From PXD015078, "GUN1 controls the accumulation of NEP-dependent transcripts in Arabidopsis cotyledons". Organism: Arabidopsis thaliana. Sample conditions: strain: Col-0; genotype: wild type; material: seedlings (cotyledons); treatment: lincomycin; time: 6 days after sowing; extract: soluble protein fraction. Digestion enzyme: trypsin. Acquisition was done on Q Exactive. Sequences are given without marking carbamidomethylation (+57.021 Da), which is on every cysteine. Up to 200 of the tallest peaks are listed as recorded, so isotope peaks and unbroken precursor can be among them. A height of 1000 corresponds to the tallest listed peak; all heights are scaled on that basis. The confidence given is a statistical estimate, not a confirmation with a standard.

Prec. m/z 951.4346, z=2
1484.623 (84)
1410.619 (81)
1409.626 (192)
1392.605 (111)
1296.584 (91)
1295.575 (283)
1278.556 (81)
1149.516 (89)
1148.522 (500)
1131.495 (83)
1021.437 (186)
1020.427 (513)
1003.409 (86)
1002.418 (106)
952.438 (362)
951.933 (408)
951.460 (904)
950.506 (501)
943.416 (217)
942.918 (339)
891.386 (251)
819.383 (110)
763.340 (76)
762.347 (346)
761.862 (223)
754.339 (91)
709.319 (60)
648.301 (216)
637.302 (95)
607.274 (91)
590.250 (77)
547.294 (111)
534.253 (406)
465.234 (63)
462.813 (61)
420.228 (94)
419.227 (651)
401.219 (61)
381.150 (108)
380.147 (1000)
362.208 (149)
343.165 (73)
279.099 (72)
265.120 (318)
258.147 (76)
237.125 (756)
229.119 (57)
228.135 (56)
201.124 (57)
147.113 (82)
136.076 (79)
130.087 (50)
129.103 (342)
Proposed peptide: TYDLNFKEENNN[Deamidated]GSQK
Confidence: 0.99
Monoisotopic mass: 1900.8439 Da; Explained intensity: 76%; Precursor neutral mass: 1900.855 Da; Order not shown by the fragments: T1-Y2, S14-Q15
Ion assignments:
- b_3, 380.147
- a_2, 237.125
- y_4, 419.227
- y_9, 1020.427
- y_10, 1148.522
- y_5, 534.253
- y_7, 762.347
- y_1-H2O, 129.103
- prec-NH3++, 942.918
- b_2, 265.120
- y_11, 1295.575
- y_8, 891.386
- y_13++, 761.862
- prec-NH3++ isotope, 943.416
- y_6, 648.301
- y_12, 1409.626
- y_9 isotope, 1021.437
- y_3, 362.208
- y_12-NH3, 1392.605
- y_14++, 819.383
- b_3 isotope, 381.150
- y_9-H2O, 1002.418
- y_4 isotope, 420.228
- b_5, 607.274
- b_6, 754.339
- y_11 isotope, 1296.584
- y_10 isotope, 1149.516
- y_9-NH3, 1003.409
- y_10-NH3, 1131.495
- y_1, 147.113
- y_12 isotope, 1410.619
- y_11-NH3, 1278.556
- imm. Y, 136.076
- b_5-NH3, 590.250
- y_2-NH3, 258.147
- internal DLN, 343.165
- internal YD, 279.099
- y_4-H2O, 401.219
- internal DL, 229.119
- internal DL-CO, 201.124
- internal LN, 228.135
- y_1-NH3, 130.087